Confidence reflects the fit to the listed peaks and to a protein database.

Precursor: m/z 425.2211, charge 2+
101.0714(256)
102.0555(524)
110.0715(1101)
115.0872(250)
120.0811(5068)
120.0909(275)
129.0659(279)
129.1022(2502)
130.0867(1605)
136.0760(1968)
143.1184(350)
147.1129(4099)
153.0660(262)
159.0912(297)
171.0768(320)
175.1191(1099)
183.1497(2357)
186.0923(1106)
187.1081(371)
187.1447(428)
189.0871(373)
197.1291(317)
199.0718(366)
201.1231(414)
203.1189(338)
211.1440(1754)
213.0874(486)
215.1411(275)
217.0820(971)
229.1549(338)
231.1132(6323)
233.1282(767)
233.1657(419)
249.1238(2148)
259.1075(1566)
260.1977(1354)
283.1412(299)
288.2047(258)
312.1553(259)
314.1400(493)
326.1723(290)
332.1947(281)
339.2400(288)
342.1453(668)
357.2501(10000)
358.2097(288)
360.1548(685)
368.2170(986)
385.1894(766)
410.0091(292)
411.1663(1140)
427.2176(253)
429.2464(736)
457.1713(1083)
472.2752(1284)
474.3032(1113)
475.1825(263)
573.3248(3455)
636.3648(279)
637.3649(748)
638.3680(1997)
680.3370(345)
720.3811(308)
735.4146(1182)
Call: EFTDPLK
Confidence: 0.99
PTMs: none | Chemical formula: C39H60N8O13 | Calculated monoisotopic mass: 848.4280 Da | Share of listed intensity explained: 57% | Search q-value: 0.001 | Observed mass: 848.428 Da | Order taken from the database: E1-F2
Labelled peaks:
147.1129  y1+
260.1977  y2+
357.2501  y3+
472.2752  y4+
573.3248  y5+
129.1022  y1-H2O+
130.0867  y1-NH3+
339.2400  y3-H2O+
259.1075  b2-H2O+
360.1548  b3-H2O+
475.1825  b4-H2O+
102.0555  a1+
249.1238  a2+
183.1497  PL-CO internal
189.0871  TD-CO internal
199.0718  TD-H2O internal
211.1440  PL internal
213.0874  DP internal
217.0820  TD internal
326.1723  DPL internal
427.2176  TDPL internal
120.0811  imm. F

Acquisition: The sample was sourced from Dreissena rostriformis bugensis. Sample details: material: digestive gland. Cleavage enzyme: trypsin. Measurements were performed with Q Exactive HF-X as the instrument.